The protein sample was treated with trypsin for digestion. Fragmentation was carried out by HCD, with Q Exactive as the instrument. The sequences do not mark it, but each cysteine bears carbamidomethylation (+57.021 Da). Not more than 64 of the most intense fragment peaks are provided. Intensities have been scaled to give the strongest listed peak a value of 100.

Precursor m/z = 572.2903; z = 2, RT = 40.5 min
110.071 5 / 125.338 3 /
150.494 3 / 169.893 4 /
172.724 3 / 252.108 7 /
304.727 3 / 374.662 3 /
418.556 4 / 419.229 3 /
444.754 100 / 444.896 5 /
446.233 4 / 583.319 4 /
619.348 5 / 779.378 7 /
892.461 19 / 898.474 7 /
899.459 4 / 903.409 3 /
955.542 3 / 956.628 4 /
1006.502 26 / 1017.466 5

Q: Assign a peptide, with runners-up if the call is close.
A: HNICTFVPR
ID confidence: 0.99
Could also be: none close

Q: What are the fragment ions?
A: y5 at 619.348, y6 at 779.378, y7 at 892.461, y8 at 1006.502, b2 at 252.108, immonium H at 110.071